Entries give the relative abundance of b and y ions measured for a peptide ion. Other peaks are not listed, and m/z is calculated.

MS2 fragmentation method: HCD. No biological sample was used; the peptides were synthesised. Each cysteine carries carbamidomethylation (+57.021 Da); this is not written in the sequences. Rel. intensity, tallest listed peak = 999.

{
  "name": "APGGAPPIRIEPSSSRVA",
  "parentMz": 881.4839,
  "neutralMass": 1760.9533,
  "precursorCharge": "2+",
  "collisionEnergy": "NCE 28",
  "x": [283.140, 354.177, 432.257, 703.373, 704.899, 768.928, 787.426, 797.439, 817.468, 832.416, 836.960, 845.965, 1059.595],
  "i": [105, 284, 57, 919, 400, 75, 999, 594, 60, 104, 419, 713, 891],
  "assignment": ["b4", "b5", "y4", "y7", "y13(2+)", "y15(2+)", "b16(2+)", "y16(2+)", "b9", "y8", "b17(2+)", "y17(2+)", "b11"]
}

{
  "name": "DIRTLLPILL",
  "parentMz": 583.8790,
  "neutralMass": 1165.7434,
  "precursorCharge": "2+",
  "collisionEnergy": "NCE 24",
  "x": [132.102, 229.118, 245.186, 356.721, 358.270, 385.219, 405.248, 455.323, 461.790, 486.267, 518.332, 568.407, 599.351, 712.435, 809.488, 922.572, 938.640, 1035.656],
  "i": [46, 3, 400, 17, 27, 6, 448, 243, 218, 2, 322, 23, 36, 467, 7, 999, 9, 116],
  "assignment": ["y1", "b2", "y2", "b6(2+)", "y3", "b3", "b7(2+)", "y4", "b8(2+)", "b4", "b9(2+)", "y5", "b5", "b6", "b7", "b8", "y8", "b9"]
}

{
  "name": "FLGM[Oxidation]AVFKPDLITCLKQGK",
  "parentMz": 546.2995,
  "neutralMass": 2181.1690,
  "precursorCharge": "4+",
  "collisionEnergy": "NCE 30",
  "x": [147.113, 204.134, 261.160, 332.193, 367.205, 417.729, 424.904, 460.288, 474.271, 573.327, 622.339, 636.853, 641.346, 679.041, 679.362, 700.900, 733.403, 774.434, 823.969, 834.450, 859.487, 1272.698],
  "i": [302, 101, 361, 93, 73, 227, 98, 92, 130, 136, 211, 326, 999, 86, 164, 213, 259, 362, 182, 404, 305, 126],
  "assignment": ["y1", "y2", "b2", "y3", "y6(2+)", "y7(2+)", "y11(3+)", "y4", "y8(2+)", "y15(3+)", "y16(3+)", "y11(2+)", "y17(3+)", "y18(3+)", "b18(3+)", "y12(2+)", "y6", "y13(2+)", "y14(2+)", "y7", "y15(2+)", "y11"]
}

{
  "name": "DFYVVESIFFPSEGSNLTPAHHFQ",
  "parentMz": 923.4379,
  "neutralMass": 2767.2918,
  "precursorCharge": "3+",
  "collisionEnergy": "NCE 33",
  "x": [147.076, 263.103, 294.145, 426.166, 431.204, 525.234, 568.263, 624.303, 639.300, 669.315, 712.831, 736.353, 753.345, 761.358, 834.892, 837.400, 908.426, 1008.484, 1064.527, 1151.559, 1208.581, 1424.655, 1521.708],
  "i": [281, 730, 98, 999, 164, 458, 110, 139, 47, 30, 31, 604, 71, 750, 300, 207, 105, 34, 48, 45, 99, 27, 145],
  "assignment": ["y1", "b2", "y2", "b3", "y3", "b4", "y4", "b5", "y5", "y12(2+)", "y13(2+)", "y6", "b6", "y14(2+)", "y15(2+)", "y7", "y16(2+)", "y18(2+)", "y9", "y10", "y11", "y13", "y14"]
}

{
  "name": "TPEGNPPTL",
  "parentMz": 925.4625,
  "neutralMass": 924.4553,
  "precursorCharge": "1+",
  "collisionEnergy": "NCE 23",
  "x": [427.255, 499.215, 541.298, 596.267, 598.320, 727.362, 794.368, 824.415],
  "i": [999, 142, 30, 62, 15, 29, 62, 27],
  "assignment": ["y4", "b5", "y5", "b6", "y6", "y7", "b8", "y8"]
}

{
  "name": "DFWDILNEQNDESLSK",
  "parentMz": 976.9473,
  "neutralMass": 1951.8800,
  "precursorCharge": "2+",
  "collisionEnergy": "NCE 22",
  "x": [147.113, 234.145, 263.103, 347.229, 434.261, 449.182, 563.304, 564.209, 677.293, 695.346, 752.860, 790.377, 792.373, 845.900, 904.420, 919.434, 920.432, 1033.463, 1049.475, 1161.521, 1163.517, 1275.564, 1276.602, 1389.686, 1504.713, 1519.634, 1606.666, 1719.750],
  "i": [109, 417, 112, 146, 276, 169, 96, 843, 867, 36, 30, 624, 279, 427, 150, 15, 497, 268, 419, 76, 999, 23, 825, 131, 133, 50, 24, 18],
  "assignment": ["y1", "y2", "b2", "y3", "y4", "b3", "y5", "b4", "b5", "y12(2+)", "y13(2+)", "b6", "y7", "y14(2+)", "b7", "y15(2+)", "y8", "b8", "y9", "b9", "y10", "b10", "y11", "y12", "y13", "b12", "b13", "b14"]
}

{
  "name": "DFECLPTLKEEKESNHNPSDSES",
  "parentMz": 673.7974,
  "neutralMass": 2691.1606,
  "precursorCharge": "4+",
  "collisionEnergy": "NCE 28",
  "x": [106.050, 263.103, 392.145, 437.151, 552.176, 617.295, 621.236, 676.643, 691.318, 714.338, 723.669, 752.679, 767.682, 791.022, 810.696, 820.032, 853.901, 863.047, 979.452, 1014.461, 1036.473],
  "i": [999, 647, 245, 34, 165, 44, 71, 91, 97, 71, 82, 57, 82, 219, 190, 166, 168, 185, 60, 232, 127],
  "assignment": ["y1", "b2", "b3", "y4", "b4", "b10(2+)", "y6", "y18(3+)", "b17(3+)", "y19(3+)", "b18(3+)", "b19(3+)", "y20(3+)", "b20(3+)", "y21(3+)", "b21(3+)", "b14(2+)", "b22(3+)", "b16(2+)", "y18(2+)", "b17(2+)"]
}

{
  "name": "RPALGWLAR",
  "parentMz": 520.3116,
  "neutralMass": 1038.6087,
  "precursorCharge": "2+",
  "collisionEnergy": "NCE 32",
  "x": [175.119, 246.156, 254.161, 325.198, 341.195, 359.240, 397.737, 433.256, 438.282, 442.261, 495.304, 545.319, 602.341, 681.383, 715.425, 786.462, 794.467, 865.504, 883.515],
  "i": [999, 45, 37, 25, 86, 31, 51, 46, 43, 271, 85, 29, 109, 240, 94, 119, 225, 297, 765],
  "assignment": ["y1", "y2", "b2", "b3", "b6(2+)", "y3", "b7(2+)", "b8(2+)", "b4", "y8(2+)", "b5", "y4", "y5", "b6", "y6", "y7", "b7", "b8", "y8"]
}

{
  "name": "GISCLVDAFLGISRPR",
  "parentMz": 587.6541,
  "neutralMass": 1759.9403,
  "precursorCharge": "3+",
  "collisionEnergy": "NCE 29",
  "x": [171.113, 175.119, 258.145, 272.172, 343.209, 399.751, 418.175, 473.285, 508.804, 515.305, 531.260, 566.317, 615.851, 672.393, 685.410, 752.409, 795.925, 798.494],
  "i": [152, 7, 44, 21, 4, 12, 18, 22, 198, 7, 4, 265, 525, 639, 16, 373, 999, 5],
  "assignment": ["b2", "y1", "b3", "y2", "y6(2+)", "y7(2+)", "b4", "y8(2+)", "y9(2+)", "y4", "b5", "y10(2+)", "y11(2+)", "y12(2+)", "y6", "y13(2+)", "y14(2+)", "y7"]
}